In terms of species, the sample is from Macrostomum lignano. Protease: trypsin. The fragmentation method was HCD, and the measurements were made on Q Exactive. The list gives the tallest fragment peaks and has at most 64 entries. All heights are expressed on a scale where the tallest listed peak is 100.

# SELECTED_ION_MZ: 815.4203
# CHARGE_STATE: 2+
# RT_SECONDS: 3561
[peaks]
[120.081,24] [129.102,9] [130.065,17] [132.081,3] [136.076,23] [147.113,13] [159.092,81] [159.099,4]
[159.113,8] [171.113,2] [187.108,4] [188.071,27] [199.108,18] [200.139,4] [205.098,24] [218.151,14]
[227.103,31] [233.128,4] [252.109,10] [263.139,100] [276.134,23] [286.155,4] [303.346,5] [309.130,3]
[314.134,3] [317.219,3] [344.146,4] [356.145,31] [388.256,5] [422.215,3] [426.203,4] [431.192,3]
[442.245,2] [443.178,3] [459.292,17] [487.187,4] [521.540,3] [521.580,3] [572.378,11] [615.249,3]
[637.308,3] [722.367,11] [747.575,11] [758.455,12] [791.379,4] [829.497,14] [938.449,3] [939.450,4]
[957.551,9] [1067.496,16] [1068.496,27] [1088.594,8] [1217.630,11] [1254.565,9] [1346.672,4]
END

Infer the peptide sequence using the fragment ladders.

A neutral mass of 1628.826 Da follows from the precursor at m/z 815.4203 with charge 2+.

y ions: C-terminus first, starting mass water plus a proton (19.018):
y1 147.113: +128.095 = K
y2 218.151: +71.038 = A
y3 317.219: +99.068 = V
y4 388.256: +71.037 = A
y5 459.292: +71.036 = A
y6 572.378: +113.086 = L/I
y7 758.455: +186.077 = W
y8 829.497: +71.042 = A
y9 957.551: +128.054 = Q
y10 1088.594: +131.043 = M
y11 1217.630: +129.036 = E
y12 1346.672: +129.042 = E
What is left from the last y ion to MH+: 283.16 = a gap that this step does not resolve

Reading, N- to C-terminus: [283.16]EEMQAWLAAVAK (unresolved stretches are given as masses). L is written for L/I.

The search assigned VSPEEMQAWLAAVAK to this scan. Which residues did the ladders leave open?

283.16 = VSP (calculated 283.153)
Its calculated mass is 1628.823 Da, and the precursor gives 1628.826.

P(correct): 0.99
Fragment annotation:
129.10 → y1-H2O
147.11 → y1
159.09 → W immonium
159.11 → a2
187.11 → b2
200.14 → y2-H2O
218.15 → y2
314.13 → SPE internal
317.22 → y3
356.15 → PEE internal
388.26 → y4
442.25 → AWLA internal
443.18 → SPEE internal
459.29 → y5
487.19 → PEEM internal
572.38 → y6
722.37 → y13++
758.46 → y7
829.50 → y8
957.55 → y9
1088.59 → y10
1217.63 → y11
1346.67 → y12